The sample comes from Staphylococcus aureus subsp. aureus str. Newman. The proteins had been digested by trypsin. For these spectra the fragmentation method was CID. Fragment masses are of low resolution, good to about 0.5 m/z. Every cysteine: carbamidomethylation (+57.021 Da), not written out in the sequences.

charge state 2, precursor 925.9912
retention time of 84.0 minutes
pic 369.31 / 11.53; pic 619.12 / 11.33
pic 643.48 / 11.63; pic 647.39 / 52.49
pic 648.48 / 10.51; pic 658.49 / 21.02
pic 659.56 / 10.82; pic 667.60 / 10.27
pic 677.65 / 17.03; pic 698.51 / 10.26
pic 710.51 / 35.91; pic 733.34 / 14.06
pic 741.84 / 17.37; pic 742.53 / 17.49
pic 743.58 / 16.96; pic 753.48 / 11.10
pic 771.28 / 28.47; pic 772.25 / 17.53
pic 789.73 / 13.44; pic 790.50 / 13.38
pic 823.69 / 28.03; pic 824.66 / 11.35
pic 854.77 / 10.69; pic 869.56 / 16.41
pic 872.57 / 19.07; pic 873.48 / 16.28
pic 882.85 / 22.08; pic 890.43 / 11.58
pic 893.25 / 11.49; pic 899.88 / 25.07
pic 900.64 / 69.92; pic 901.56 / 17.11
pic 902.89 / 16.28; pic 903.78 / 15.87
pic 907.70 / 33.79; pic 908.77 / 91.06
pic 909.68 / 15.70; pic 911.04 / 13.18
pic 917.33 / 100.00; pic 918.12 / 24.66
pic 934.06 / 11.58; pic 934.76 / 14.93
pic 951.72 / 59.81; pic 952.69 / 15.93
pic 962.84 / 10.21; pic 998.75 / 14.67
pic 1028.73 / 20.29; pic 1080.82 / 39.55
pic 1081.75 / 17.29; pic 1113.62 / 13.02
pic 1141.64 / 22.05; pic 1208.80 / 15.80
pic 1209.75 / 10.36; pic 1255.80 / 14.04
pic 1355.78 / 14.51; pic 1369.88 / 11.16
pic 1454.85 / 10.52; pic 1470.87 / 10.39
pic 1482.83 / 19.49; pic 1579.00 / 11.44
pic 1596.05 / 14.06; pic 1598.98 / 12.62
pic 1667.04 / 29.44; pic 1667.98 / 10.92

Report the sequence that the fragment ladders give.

Given a precursor m/z of 925.9912 and a charge of 2+, the neutral mass equals 1849.968 Da.

For the y series, read from the C-terminus and start from water plus a proton (19.018):
y? 369.31: +350.29 = a gap, not read here
y? 710.51: +341.20 = a gap, not read here
y? 823.69: +113.18 = L/I
y? 951.72: +128.03 = K/Q
y? 1080.82: +129.10 = E
y? 1208.80: +127.98 = K/Q
y? 1355.78: +146.98 = F
What is left from the last y ion to MH+: 495.20 = a gap, not read here

We read the b series from the N-terminus, starting from a proton (1.007):
b? 643.48: +642.47 = a gap, not read here
b? 900.64: +257.16 = possibly A + W, or C(+57.02) + P, or E + K/Q, or R + T (order not shown)
b? 1028.73: +128.09 = K/Q
b? 1141.64: +112.91 = L/I
b? 1255.80: +114.16 = N
b? 1369.88: +114.08 = N
b? 1482.83: +112.95 = L/I
b? 1596.05: +113.22 = L/I
b? 1667.04: +70.99 = A
The last b ion falls 165.92 short of MH+ minus water, which corresponds to a gap, not read here

Sequence with mass gaps: <495.20>F(K/Q)E(K/Q)LNNLLA<165.92>. Read L as L or I.

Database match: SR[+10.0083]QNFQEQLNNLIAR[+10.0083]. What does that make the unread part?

Gap 495.20 -> SR[+10.0083]QN (495.243)
Gap 165.92 -> R[+10.0083] (166.109)
Total: 1849.966 Da calculated, 1849.968 Da from the precursor.

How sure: 99%
Fragment annotation: y3 = 369.31, y6 = 710.51, y7 = 823.69, y8 = 951.72, y9 = 1080.82, y10 = 1208.80, y11 = 1355.78, y14^2 = 882.85, b5 = 643.48, b7 = 900.64, b8 = 1028.73, b9 = 1141.64, b10 = 1255.80, b11 = 1369.88, b12 = 1482.83, b13 = 1596.05, b14 = 1667.04, y8-NH3 = 934.76, b6-H2O = 753.48, b13-NH3 = 1579.00, precursor-H2O^2 = 917.33, y7+i = 824.66, b7+i = 901.56, y8+i = 952.69, y9+i = 1081.75, y10+i = 1209.75, b14+i = 1667.98